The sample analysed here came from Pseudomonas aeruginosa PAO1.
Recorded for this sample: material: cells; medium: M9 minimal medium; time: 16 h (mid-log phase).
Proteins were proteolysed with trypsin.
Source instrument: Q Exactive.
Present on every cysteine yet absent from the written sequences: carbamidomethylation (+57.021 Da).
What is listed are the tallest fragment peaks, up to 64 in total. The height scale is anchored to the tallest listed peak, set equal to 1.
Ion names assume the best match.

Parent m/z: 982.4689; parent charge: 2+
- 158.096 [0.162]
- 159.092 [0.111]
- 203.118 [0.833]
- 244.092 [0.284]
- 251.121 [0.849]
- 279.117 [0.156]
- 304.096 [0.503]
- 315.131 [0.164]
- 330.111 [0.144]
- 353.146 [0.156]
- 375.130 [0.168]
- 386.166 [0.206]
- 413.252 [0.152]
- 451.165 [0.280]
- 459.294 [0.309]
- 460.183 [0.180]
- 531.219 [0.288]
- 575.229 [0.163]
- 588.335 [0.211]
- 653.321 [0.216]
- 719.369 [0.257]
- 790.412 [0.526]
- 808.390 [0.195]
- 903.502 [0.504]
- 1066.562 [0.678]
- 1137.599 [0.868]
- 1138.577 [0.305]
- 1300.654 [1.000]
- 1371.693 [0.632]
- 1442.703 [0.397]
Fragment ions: {"y4": 459.294, "y5": 588.335, "y6": 719.369, "y7": 790.412, "y8": 903.502, "y9": 1066.562, "y10": 1137.599, "y11": 1300.654, "y12": 1371.693, "b2": 279.117, "b4": 451.165, "b6-H2O": 575.229, "a2": 251.121, "int(GDA)": 244.092, "int(MGD)": 304.096, "int(GDAA)": 315.131, "int(MGDA)": 375.130, "int(AMEQ)": 460.183}
Candidate: FMGDAAAYAYLAMEQAIK (prob. 0.99)
Chemical formula: C89H134N20O26S2 | Bond coverage: 11 of 17 | Source protein: 3-oxoacyl-[acyl-carrier-protein] synthase 1 (fabB, Q02K94) | Taxon: Pseudomonas aeruginosa | Precursor neutral mass: 1962.923 Da | Order not fixed by the main ion series: F1-M2, G3-D4, Q15-K18